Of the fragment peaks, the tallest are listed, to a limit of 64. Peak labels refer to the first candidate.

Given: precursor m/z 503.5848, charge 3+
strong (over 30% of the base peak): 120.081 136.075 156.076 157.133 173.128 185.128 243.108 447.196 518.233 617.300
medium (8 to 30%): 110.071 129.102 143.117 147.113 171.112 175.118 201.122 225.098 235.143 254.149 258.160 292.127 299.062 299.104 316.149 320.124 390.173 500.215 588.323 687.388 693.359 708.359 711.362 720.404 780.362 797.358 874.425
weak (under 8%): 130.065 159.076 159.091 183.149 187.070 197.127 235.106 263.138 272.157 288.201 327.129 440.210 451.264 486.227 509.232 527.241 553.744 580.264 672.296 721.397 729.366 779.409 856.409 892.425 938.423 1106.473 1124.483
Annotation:
* 156.076 = y1 +H
* 243.108 = y2 +S
* 390.173 = y3 +F
* 447.196 = y4 +G
* 518.233 = y5 +A
* 617.300 = y6 +V
* 780.362 = y7 +Y
* 938.423 = y9 +GT
* 1124.483 = y11 +DA
* 185.128 = b2 +AL
* 272.157 = b3 +S
* 729.366 = b8
* 892.425 = b9 +Y
* 225.098 = y2-H2O
* 500.215 = y5-H2O
* 1106.473 = y11-H2O
* 553.744 = y11-H2O²⁺
* 254.149 = b3-H2O
* 711.362 = b8-H2O
* 874.425 = b9-H2O
* 157.133 = a2
* 143.117 = int. VA-CO
* 159.076 = int. GT
* 171.112 = int. VA
* 173.128 = int. LS-CO
* 187.070 = int. DA
* 201.122 = int. LS
* 235.106 = int. FS
* 235.143 = int. YV-CO
* 263.138 = int. YV
* 292.127 = int. GFS
* 316.149 = int. SID
* 110.071 = H immonium
* 120.081 = F immonium
* 136.075 = Y immonium
Likeliest peptide: ALSIDAGTYVAGFSH
Certainty: 99%
Modifications: none
Molecular formula: C68H101N17O22
Calculated mass: 1507.7307 Da
Matched intensity: 78%
Backbone bonds with an ion: 11 of 14
Peptide ends: one end was not made by the enzyme
Residues whose order the peaks leave open: A1-L2, D5-A6, G7-T8

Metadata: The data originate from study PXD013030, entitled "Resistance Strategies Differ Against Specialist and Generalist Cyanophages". Conditions of this sample: organism: Synechococcus; treatment: cyanophage infection. Digestion: trypsin. The peptide ions were fragmented by HCD; the mass spectrometer was Q Exactive.